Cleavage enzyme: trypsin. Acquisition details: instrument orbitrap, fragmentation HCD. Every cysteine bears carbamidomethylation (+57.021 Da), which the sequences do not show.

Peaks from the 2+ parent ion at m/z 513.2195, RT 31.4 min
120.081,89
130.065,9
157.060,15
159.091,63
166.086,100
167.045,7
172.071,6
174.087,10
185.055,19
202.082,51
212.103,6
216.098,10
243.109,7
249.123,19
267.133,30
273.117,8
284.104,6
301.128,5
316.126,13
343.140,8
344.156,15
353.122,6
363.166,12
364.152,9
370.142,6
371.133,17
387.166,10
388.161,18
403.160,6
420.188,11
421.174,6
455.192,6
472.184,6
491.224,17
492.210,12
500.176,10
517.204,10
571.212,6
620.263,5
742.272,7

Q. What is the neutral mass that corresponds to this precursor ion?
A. 1024.424 Da; that is (m/z − 1.00728) times 2.

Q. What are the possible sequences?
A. SNWEAGNTF
Estimated confidence: confident

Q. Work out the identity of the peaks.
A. 120.081 is immonium F | 159.091 is immonium W | 166.086 is y(1)+ | 172.071 is int GN | 174.087 is a(2)+ | 185.055 is b(2)-NH3+ | 202.082 is b(2)+ | 216.098 is int NT | 243.109 is int AGN | 249.123 is y(2)-H2O+ | 267.133 is y(2)+ | 273.117 is int GNT | 301.128 is int NW | 316.126 is int WE | 344.156 is int AGNT | 363.166 is y(3)-H2O+ | 364.152 is y(3)-NH3+ | 371.133 is b(3)-NH3+ | 387.166 is int WEA | 388.161 is b(3)+ | 420.188 is y(4)-H2O+ | 421.174 is y(4)-NH3+ | 491.224 is y(5)-H2O+ | 492.210 is y(5)-NH3+ | 500.176 is b(4)-NH3+ | 517.204 is b(4)+ | 571.212 is b(5)-NH3+ | 620.263 is y(6)-H2O+ | 742.272 is b(7)-NH3+

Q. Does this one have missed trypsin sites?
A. Zero.